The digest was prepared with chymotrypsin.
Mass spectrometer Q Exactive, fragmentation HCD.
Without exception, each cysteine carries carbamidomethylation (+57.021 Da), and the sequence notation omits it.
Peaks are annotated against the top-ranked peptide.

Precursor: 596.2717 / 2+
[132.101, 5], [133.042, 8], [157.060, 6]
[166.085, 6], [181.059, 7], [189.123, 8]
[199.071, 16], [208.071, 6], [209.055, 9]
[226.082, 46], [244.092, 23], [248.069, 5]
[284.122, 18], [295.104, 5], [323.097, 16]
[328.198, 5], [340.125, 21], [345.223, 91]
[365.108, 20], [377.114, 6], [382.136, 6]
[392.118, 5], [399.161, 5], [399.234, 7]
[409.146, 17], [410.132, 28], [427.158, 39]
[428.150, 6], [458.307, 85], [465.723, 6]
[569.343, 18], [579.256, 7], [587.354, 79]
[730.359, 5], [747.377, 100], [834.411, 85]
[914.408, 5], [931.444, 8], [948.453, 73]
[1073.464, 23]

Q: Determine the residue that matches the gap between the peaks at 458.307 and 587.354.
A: It works out to 129.047, which fits glutamate (E) (residue mass 129.043).

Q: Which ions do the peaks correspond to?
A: 132.101 [y(1) +L] | 189.123 [y(2) +G] | 345.223 [y(3) +R] | 458.307 [y(4) +I] | 587.354 [y(5) +E] | 747.377 [y(6) +C] | 834.411 [y(7) +S] | 948.453 [y(8) +N] | 244.092 [b(2) +EN] | 328.198 [y(3)-NH3] | 569.343 [y(5)-H2O] | 730.359 [y(6)-NH3] | 465.723 [y(8)-H2O++] | 226.082 [b(2)-H2O] | 340.125 [b(3)-H2O] | 427.158 [b(4)-H2O] | 248.069 [internal-SC] | 377.114 [internal-SCE] | 399.234 [internal-EIR] | 133.042 [imm. C(cam)]

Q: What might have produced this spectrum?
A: ENNSCEIRGL
Assignment confidence: confident
Not ruled out: -

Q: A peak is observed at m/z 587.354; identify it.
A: Peak at m/z 587.354, assigned y(5): the last 5 residues (EIRGL), charge 1+.